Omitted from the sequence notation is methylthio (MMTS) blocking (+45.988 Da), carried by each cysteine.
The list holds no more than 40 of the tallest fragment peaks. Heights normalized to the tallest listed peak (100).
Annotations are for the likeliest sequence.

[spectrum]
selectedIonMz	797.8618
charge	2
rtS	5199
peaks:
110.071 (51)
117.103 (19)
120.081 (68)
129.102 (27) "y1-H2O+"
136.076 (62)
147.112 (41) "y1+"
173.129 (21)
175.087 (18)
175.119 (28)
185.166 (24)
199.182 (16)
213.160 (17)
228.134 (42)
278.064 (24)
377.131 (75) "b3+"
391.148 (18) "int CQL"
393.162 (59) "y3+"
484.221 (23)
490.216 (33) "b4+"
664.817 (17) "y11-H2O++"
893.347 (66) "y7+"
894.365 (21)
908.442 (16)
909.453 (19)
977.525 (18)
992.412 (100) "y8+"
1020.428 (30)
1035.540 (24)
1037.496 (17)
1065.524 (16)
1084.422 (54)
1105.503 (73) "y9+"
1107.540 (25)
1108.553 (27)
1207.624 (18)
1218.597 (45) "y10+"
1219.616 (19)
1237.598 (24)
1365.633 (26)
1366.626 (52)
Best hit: VCQLLVNEQEPCK [0.98]
Calculated mass: 1593.7023 Da
Explained intensity: 40%
Backbone bonds with an ion: 6 of 12
Protein match: Ubiquitin carboxyl-terminal hydrolase 47 (Usp47, A0A8I6A571)
Organism: Rattus norvegicus
Measured neutral mass: 1593.709 Da

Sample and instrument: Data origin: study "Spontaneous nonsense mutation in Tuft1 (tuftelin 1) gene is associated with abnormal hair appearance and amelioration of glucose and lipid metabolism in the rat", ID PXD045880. The sample was prepared from Rattus norvegicus. Sample details: strain: BXH6 recombinant inbred; material: liver; genotype: Tuft1 nonsense mutant. The sample was digested using trypsin. MS/MS on Orbitrap Exploris 480, fragmentation by HCD.